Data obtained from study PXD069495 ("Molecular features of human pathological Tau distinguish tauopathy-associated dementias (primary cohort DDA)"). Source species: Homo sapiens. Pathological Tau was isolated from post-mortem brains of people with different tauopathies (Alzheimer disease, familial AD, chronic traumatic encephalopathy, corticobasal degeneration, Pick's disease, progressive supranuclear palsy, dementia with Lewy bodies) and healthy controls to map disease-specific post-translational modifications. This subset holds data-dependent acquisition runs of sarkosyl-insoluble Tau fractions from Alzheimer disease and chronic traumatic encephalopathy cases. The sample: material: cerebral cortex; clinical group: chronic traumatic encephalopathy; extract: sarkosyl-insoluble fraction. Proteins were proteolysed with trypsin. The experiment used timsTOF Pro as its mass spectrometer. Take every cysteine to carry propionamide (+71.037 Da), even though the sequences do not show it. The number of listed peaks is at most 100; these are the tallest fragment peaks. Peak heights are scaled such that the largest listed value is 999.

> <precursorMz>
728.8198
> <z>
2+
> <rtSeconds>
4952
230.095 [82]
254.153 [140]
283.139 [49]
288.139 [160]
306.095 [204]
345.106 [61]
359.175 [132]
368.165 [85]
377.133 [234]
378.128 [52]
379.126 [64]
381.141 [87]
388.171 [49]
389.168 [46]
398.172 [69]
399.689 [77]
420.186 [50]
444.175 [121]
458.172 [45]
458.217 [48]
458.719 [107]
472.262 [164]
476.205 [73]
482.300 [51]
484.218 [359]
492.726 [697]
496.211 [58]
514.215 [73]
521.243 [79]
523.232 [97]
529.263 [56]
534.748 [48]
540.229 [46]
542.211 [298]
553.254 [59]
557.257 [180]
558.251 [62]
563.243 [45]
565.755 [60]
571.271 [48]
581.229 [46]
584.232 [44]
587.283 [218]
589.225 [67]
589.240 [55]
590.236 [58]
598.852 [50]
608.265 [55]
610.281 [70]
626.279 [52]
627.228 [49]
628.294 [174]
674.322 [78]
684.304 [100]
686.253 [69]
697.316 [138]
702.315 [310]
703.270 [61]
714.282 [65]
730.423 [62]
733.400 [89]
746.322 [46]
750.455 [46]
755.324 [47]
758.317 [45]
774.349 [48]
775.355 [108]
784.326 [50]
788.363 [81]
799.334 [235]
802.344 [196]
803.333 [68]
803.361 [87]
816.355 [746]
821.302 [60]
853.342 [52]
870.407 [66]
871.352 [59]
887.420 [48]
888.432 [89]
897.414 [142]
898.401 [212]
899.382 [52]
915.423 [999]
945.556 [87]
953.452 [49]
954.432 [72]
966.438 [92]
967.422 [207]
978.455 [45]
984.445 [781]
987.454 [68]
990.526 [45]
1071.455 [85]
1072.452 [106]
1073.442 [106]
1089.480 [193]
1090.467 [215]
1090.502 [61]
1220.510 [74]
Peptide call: ICALDDNVCMAF
Reliability: 0.99
Chemical formula: C61H97N15O20S3
Theoretical neutral mass: 1455.6196 Da
Intensity explained: 40%
Bonds covered: 9 of 11
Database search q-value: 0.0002
Protein: Proteasome subunit alpha type-7 (PSMA7, O14818)
Organism: Homo sapiens
Peak assignments: 288.14 is b(2), 345.11 is internal-DDN, 359.18 is b(3), 368.17 is y(3), 377.13 is internal-CMA, 444.18 is internal-DDNV, 472.26 is b(4), 542.21 is y(4), 587.28 is b(5), 674.32 is a(6), 684.30 is b(6)-18, 702.32 is b(6), 755.32 is y(6), 788.36 is a(7), 799.33 is b(7)-17, 816.36 is b(7), 897.41 is b(8)-18, 898.40 is b(8)-17, 915.42 is b(8), 1071.46 is b(9)-18, 1072.45 is b(9)-17, 1089.48 is b(9), 1220.51 is b(10)